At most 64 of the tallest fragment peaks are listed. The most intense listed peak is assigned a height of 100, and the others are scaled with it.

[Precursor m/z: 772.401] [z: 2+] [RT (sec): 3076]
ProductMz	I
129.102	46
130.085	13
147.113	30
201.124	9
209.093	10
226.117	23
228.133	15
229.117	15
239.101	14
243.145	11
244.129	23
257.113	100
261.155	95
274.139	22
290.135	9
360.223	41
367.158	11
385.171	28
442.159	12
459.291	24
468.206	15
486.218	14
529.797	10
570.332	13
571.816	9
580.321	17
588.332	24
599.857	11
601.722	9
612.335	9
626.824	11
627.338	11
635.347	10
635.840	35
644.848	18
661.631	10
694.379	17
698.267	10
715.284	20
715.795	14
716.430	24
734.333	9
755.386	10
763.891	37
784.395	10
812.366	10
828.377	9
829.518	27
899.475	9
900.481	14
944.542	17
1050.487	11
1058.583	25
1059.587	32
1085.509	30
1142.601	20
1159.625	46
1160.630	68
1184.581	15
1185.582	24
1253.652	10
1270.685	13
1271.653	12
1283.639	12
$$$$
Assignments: 147.113 y1 +K, 261.155 y2 +N, 360.223 y3 +V, 459.291 y4 +V, 588.332 y5 +E, 716.430 y6 +K, 829.518 y7 +L, 944.542 y8 +D, 1058.583 y9 +N, 529.797 y9²⁺, 1159.625 y10 +T, 580.321 y10²⁺, 257.113 b2 +(fo)-EV, 385.171 b3 +Q, 486.218 b4 +T, 715.284 b6 +ND, 828.377 b7 +L, 1085.509 b9 +KE, 1184.581 b10 +V, 1283.639 b11 +V, 129.102 y1-H2O, 130.085 y1-NH3, 243.145 y2-H2O, 244.129 y2-NH3, 570.332 y5-H2O, 1142.601 y10-NH3, 635.347 y11-H2O²⁺, 635.840 y11-NH3²⁺, 239.101 b2-H2O, 367.158 b3-H2O, 468.206 b4-H2O, 698.267 b6-NH3, 229.117 a2, 763.891 precursor-NH3²⁺, 228.133 int. VQ, 1059.587 y9+i
Assignment: (fo)-EVQTNDLKEVVNK - fair
Measured neutral mass: 1542.787 Da

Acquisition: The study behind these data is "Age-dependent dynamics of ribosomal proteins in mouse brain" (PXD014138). The sample is from Mus musculus. Experimental condition: strain: CD-1 IGS. The enzyme used for digestion was trypsin. Which instrument? Orbitrap Fusion.